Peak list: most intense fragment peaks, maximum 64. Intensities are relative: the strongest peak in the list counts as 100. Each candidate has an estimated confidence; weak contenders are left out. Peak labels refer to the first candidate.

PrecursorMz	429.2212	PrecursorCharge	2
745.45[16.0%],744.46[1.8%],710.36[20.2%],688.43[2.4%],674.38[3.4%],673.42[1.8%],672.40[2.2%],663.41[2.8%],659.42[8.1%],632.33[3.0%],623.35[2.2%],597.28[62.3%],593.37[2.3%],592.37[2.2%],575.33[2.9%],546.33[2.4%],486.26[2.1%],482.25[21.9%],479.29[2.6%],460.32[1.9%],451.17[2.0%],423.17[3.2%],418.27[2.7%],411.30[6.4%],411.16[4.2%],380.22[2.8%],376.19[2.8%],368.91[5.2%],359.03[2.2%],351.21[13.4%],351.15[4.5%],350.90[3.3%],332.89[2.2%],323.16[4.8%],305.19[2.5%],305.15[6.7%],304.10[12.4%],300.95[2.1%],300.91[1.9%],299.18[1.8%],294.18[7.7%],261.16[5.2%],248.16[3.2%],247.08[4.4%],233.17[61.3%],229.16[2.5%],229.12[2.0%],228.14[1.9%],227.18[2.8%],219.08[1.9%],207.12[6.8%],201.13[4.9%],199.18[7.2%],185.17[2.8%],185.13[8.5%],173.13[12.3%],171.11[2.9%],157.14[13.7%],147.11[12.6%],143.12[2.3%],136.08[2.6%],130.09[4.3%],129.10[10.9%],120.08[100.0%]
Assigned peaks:
mz,ion
147.11,y1 +K
294.18,y2 +F
351.21,y3 +G
482.25,y4 +M
597.28,y5 +D
710.36,y6 +I
261.16,b2 +FI
376.19,b3 +D
129.10,y1-H2O
130.09,y1-NH3
233.17,a2
201.13,int. ID-CO
219.08,int. DM-CO
229.12,int. ID
247.08,int. DM
304.10,int. DMG
451.17,int. DMGF
120.08,imm F
Sequences that fit:
#1 FIDMGFK (confidence 99%)
Mods: none | Calculated mass: 856.4153 Da | Error: +14.6 ppm | Cleavages seen: 6 of 6 | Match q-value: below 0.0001

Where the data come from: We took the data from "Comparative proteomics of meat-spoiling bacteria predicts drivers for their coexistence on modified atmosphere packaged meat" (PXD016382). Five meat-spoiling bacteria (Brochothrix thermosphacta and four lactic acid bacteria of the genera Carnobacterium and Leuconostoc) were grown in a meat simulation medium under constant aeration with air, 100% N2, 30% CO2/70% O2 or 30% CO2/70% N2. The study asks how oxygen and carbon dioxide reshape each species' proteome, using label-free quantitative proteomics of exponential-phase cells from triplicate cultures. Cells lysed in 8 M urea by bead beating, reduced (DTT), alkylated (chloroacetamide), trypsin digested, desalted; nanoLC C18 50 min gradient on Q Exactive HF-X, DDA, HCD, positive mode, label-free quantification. Digestion was done with trypsin. Instrument: Q Exactive HF-X (fragmentation by HCD).